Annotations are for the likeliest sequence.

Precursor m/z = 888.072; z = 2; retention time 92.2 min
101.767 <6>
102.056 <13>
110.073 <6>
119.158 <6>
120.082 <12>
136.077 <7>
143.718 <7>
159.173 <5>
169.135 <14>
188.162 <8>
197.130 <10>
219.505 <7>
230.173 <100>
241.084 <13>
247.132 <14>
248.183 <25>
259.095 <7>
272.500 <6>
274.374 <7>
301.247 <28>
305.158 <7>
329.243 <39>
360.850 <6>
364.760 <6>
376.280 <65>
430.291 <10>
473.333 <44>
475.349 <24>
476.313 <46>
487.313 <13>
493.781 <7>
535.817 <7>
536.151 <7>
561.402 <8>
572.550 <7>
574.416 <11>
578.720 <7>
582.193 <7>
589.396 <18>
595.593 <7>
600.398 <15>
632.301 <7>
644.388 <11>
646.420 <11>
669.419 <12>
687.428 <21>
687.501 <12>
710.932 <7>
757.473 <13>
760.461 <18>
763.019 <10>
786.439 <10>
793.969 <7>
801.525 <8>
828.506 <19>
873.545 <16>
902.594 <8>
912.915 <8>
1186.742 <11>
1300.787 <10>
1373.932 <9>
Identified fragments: 120.082 = immonium F, 230.173 = intact tag, 301.247 = a1, 329.243 = b1, 376.280 = y1, 475.349 = y2, 476.313 = b2, 561.402 = a3, 574.416 = y3, 589.396 = b3, 646.420 = b4, 687.501 = y4, 760.461 = b5, 873.545 = b6, 902.594 = y6, 1186.742 = y9, 1300.787 = b10
Peptide matches:
- (tmt)-VFIGNLNTLVVK(tmt), probability 99%
Elemental formula: C78[13C]8H145N17[15N]2O20; Monoisotopic mass: 1774.1122 Da; Cleavages seen: 10 of 11; Observed mass: 1774.129 Da; Stretches of unproven order: N7-T8

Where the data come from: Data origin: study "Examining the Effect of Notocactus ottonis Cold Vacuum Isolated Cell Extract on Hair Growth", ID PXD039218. The proteins were cleaved with trypsin. Instrument: Q Exactive (fragmentation by HCD).